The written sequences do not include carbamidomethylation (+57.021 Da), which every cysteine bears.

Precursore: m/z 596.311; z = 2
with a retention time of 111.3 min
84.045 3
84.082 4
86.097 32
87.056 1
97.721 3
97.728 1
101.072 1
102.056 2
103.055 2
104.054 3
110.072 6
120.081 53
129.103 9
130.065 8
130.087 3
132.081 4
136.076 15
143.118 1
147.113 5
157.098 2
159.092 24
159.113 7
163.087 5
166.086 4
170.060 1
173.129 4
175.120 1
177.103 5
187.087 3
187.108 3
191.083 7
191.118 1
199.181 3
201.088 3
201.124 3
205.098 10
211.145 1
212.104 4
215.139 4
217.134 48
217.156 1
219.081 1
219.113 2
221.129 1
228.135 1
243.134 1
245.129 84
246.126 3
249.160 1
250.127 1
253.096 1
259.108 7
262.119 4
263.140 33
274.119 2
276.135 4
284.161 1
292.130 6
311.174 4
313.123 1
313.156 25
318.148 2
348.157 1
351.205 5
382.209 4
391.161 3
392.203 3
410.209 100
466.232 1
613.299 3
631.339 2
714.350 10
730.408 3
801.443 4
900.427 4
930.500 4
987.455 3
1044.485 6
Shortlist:
#1 (carb)-FAEAVDQQLK, 55%
Precursor neutral mass: 1190.607 Da
Labelled peaks: 84.045 [immonium E-H2O] | 84.082 [immonium K-NH3] | 86.097 [immonium L/I] | 101.072 [immonium Q] | 102.056 [immonium E] | 120.081 [immonium F] | 129.103 [y1-H2O] | 130.087 [y1-NH3] | 147.113 [y1] | 163.087 [a1] | 191.083 [b1] | 262.119 [b2] | 391.161 [b3] | 631.339 [y5] | 730.408 [y6] | 801.443 [y7] | 930.500 [y8]

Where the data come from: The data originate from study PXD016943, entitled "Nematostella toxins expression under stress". Sample origin: Nematostella vectensis. Enzymatic digestion was performed using trypsin. Spectra were acquired by HCD fragmentation; the instrument was Q Exactive.